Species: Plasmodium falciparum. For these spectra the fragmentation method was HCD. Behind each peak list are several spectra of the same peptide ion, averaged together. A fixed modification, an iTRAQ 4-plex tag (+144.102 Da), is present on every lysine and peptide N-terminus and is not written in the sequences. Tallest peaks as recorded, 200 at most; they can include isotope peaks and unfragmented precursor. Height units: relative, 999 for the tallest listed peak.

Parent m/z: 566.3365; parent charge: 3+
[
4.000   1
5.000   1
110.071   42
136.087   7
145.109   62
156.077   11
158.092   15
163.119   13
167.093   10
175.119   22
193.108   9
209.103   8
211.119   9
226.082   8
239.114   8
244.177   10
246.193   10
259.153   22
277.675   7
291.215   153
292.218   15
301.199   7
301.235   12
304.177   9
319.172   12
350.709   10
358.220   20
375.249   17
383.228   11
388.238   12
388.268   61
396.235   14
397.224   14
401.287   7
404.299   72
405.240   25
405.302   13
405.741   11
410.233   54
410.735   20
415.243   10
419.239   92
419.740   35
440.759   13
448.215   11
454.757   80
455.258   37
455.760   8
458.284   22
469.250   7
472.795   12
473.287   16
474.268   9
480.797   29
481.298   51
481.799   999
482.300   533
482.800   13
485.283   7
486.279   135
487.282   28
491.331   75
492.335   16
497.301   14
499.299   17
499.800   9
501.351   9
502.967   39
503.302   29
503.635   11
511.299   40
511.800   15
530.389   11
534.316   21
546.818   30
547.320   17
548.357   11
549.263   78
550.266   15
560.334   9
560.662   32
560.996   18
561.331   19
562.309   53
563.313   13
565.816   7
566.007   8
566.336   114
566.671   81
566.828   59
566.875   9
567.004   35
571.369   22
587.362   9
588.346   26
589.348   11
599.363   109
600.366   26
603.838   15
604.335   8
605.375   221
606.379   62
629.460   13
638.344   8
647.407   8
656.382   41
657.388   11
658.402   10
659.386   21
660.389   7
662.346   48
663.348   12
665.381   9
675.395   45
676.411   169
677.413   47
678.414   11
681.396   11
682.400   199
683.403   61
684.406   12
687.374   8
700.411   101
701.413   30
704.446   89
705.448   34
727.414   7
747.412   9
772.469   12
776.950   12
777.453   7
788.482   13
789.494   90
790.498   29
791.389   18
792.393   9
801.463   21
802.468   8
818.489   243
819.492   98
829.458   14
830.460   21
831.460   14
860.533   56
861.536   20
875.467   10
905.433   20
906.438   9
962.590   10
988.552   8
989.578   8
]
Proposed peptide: VNQITHALANSIK [very high]
PTMs: only the fixed ones | Elemental formula: C69[13C]6H129N21[15N]2O21 | Calculated monoisotopic mass: 1695.9875 Da | Explained intensity: 46% | Order not fixed by the main ion series: none
Ion assignments: 110.07 -> imm. H, 145.11 -> tag ion, 209.10 -> int. HA, 211.12 -> int. TH-CO, 239.11 -> int. TH, 244.18 -> b1, 291.22 -> y1, 292.22 -> y1 iso1, 358.22 -> b2, 404.30 -> y2, 405.30 -> y2 iso1, 410.23 -> b6-H2O 2+, 410.74 -> b6-H2O 2+ iso1, 419.24 -> b6 2+, 419.74 -> b6 2+ iso1, 454.76 -> b7 2+, 455.26 -> b7 2+ iso1, 455.76 -> b7 2+ iso2, 458.28 -> a3, 469.25 -> b3-NH3, 485.28 -> y12 3+, 486.28 -> b3, 487.28 -> b3 iso1, 491.33 -> y3, 492.34 -> y3 iso1, 499.30 -> y8 2+, 499.80 -> y8 2+ iso1, 511.30 -> b8 2+, 511.80 -> b8 2+ iso1, 546.82 -> b9 2+, 547.32 -> b9 2+ iso1, 560.33 -> precursor-H2O 3+, 560.66 -> precursor-NH3 3+, 561.00 -> precursor-NH3 3+ iso1, 561.33 -> precursor-NH3 3+ iso2, 566.34 -> precursor 3+, 566.67 -> precursor 3+ iso1, 567.00 -> precursor 3+ iso2, 571.37 -> a4, 587.36 -> y4-H2O, 588.35 -> y4-NH3, 589.35 -> y4-NH3 iso1, 599.36 -> b4, 600.37 -> b4 iso1, 603.84 -> b10 2+, 604.34 -> b10 2+ iso1, 605.38 -> y4, 606.38 -> y4 iso1, 638.34 -> b11-H2O 2+, 658.40 -> y5-H2O, 659.39 -> y5-NH3, 660.39 -> y5-NH3 iso1, 676.41 -> y5, 677.41 -> y5 iso1, 678.41 -> y5 iso2, 682.40 -> b5-H2O, 683.40 -> b5-H2O iso1, 684.41 -> b5-H2O iso2, 700.41 -> b5, 701.41 -> b5 iso1, 727.41 -> y12 2+, 772.47 -> y6-NH3, 789.49 -> y6, 790.50 -> y6 iso1, 860.53 -> y7, 861.54 -> y7 iso1